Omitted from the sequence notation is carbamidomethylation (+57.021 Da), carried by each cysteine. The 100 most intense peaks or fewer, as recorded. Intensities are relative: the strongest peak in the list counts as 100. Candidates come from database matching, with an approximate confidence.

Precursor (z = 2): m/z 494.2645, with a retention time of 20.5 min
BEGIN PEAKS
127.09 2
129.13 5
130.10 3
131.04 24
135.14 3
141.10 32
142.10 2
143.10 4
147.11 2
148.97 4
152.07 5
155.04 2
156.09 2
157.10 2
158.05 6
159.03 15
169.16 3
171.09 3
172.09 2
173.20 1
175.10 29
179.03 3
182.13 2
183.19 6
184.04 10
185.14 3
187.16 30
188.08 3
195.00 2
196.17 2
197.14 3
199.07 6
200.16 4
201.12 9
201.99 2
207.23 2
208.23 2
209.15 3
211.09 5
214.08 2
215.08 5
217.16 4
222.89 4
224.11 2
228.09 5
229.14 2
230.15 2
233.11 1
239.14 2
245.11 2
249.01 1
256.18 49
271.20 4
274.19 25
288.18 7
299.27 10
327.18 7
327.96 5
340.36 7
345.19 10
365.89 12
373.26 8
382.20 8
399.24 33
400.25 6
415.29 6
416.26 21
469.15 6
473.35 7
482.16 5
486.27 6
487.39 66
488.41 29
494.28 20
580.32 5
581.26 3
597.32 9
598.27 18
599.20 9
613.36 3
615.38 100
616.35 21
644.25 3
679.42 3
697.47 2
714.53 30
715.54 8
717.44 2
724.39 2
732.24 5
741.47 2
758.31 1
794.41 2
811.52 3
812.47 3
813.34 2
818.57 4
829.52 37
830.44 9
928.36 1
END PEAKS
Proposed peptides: {"TAAEQAAAVR": 0.99}
Modified residues: none
Theoretical neutral mass: 986.5145 Da
Error: -0.1 ppm
Matched intensity: 48%
Bond coverage: 6 of 9
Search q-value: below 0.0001
Protein's organism: Mycolicibacterium smegmatis
Precursor neutral mass: 986.514 Da
Order taken from the database: T1-E4
Marked peaks: b2-H2O 155.04, y1-NH3 158.05, y1 175.10, y2-H2O 256.18, y2 274.19, y3-H2O 327.18, y3 345.19, b4 373.26, y4-NH3 or y8-H2O++ 399.24, y4 416.26, y5 487.39, y5 M+1 488.41, y6-H2O 597.32, y6-NH3 598.27, y6-NH3 M+1 599.20, y6 615.38, y6 M+1 616.35

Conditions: The origin of the sample is Mycolicibacterium smegmatis. Recorded for this sample: material: whole cells; medium: Middlebrook 7H9; time: mid-exponential phase (OD600 0.8); genotype: wild type. Proteins were digested with trypsin. The data come from Orbitrap Fusion. Fragment m/z values are accurate only to about 0.5.